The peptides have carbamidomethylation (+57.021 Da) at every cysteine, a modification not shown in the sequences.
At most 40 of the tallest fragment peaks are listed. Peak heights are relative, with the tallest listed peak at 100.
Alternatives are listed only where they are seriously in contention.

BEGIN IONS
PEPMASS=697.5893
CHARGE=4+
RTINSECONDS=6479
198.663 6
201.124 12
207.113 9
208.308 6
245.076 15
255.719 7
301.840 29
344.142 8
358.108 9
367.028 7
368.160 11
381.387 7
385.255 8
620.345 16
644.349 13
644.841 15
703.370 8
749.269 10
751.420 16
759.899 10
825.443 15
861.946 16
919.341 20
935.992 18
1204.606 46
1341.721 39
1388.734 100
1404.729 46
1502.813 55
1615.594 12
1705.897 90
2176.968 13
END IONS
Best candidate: EM(ox)DLDEVAYGFLTVANETMTRPIR (very likely)
Monoisotopic mass: 2786.3255 Da | Mass error: +0.9 ppm | Share of listed intensity explained: 36% | Taxon: Sordaria macrospora | Order not shown by the fragments: E1-E6, V7-Y9, G10-F11, V14-R21, P22-R24
Labelled peaks: y3 = 385.255, y11++ = 644.349, y12 = 1388.734, y13++ = 751.420, y15 = 1705.897, b6 = 749.269, int YGF = 368.160

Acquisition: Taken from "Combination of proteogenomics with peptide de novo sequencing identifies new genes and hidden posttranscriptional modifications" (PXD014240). The origin of the sample is Sordaria macrospora. Sample details: strain: R19027 (wild type); genotype: wild type; genome: PRJNA391581; material: mycelium; time: 7 days; medium: BMM liquid medium; method: trypsin digestion, pH 8. Digestion was done with trypsin.